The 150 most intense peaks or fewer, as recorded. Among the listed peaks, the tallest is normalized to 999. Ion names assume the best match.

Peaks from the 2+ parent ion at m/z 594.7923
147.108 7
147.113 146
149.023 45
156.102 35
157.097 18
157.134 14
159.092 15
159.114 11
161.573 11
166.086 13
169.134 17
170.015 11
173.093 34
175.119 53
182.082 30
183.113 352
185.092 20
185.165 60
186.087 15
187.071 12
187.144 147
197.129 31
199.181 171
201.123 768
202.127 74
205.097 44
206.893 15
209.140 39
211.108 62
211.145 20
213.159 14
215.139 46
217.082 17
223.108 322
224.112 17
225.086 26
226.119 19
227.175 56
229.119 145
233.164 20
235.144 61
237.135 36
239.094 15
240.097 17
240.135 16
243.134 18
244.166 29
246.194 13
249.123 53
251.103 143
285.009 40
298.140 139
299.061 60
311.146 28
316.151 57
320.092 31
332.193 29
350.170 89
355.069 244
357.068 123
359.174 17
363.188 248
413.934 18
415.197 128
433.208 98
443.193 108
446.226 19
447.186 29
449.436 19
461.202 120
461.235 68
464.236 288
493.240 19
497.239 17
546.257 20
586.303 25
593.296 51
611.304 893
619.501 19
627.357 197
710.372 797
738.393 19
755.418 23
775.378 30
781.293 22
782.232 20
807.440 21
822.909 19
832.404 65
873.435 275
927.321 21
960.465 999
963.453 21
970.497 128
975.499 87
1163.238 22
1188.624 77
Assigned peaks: 147.113 y1 +K, 363.188 y3 +SE, 464.236 y4 +T, 611.304 y5 +F, 710.372 y6 +V, 873.435 y7 +Y, 960.465 y8 +S, 229.119 b2 +EV, 316.151 b3 +S, 446.226 y4-H2O, 211.108 b2-H2O, 298.140 b3-H2O, 461.202 b4-H2O, 201.123 a2, 217.082 SE internal, 223.108 SY-CO internal, 249.123 FT internal, 251.103 SY internal, 350.170 VSY internal, 497.239 SYVF internal, 202.127 a2 M+1, 224.112 SY-CO internal M+1
Candidate: EVSYVFTSEK
Certainty: 99%
Monoisotopic mass: 1187.5710 Da; Precursor error: -0.8 ppm; Cleavages seen: 7 of 9; Source protein: E3 ubiquitin-protein ligase SHPRH (Shprh, Q7TPQ3); Protein positions: 1477-1486; Stretches of unproven order: E1-V2, S8-E9

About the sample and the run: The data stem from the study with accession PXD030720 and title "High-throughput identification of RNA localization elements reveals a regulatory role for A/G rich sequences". organism=Mus musculus. Sample conditions: material: RNA pull-down eluate from differentiated neuronal cell lysate; extract: desthiobiotinylated RNA affinity purification. Protease used: trypsin. MS/MS acquired on Q Exactive HF. Multiply charged fragments may be listed at their singly charged m/z, since the data were charge-deconvoluted.